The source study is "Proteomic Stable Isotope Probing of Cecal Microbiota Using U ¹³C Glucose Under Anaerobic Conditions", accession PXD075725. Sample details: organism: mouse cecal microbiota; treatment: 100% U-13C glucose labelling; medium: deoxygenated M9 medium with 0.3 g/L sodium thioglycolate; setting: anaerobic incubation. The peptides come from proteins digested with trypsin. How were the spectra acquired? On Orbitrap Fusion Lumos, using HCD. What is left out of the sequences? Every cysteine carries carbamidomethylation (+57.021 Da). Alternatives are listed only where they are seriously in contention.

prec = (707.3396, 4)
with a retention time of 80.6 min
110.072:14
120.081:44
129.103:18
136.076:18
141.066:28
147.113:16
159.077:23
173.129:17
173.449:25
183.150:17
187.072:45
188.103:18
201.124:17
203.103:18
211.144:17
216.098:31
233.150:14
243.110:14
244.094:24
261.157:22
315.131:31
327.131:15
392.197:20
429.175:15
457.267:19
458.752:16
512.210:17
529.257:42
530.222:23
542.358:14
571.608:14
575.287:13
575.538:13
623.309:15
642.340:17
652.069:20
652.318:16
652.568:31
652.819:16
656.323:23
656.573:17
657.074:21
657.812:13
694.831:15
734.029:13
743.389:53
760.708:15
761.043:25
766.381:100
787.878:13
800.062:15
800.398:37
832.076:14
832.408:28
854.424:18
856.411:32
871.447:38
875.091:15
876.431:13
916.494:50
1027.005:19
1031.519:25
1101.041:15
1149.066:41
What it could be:
1. ADQNTPFDIIHMVMDNLQTIHMNK	almost certain, 99%
Modified residues: none | Monoisotopic mass: 2825.3299 Da | Share of listed intensity explained: 55% | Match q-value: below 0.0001 | Order not fixed by the main ion series: A1-D2, D8-I10, M12-L17
Annotated peaks: 766.381 is y19+++ | 743.389 is y6 | 187.072 is b2 | 120.081 is Imm-F | 529.257 is y4 | 1149.066 is y19++ | 871.447 is y7 | 800.398 is y20+++ 13C | 856.411 is y14++ | 216.098 is NT internal | 315.131 is b3 | 244.094 is DQ internal | 530.222 is b5 | 159.077 is a2 | 261.157 is y2 | 392.197 is y3 | 1027.005 is y17++ | 854.424 is y7-NH3 | 188.103 is NT-CO internal | 129.103 is y1-H2O | 512.210 is b5-H2O | 642.340 is y5 | 147.113 is y1 | 800.062 is y20+++ | 429.175 is b4 | 243.110 is QN internal | 110.072 is Imm-H | 787.878 is y13++ | 734.029 is y18+++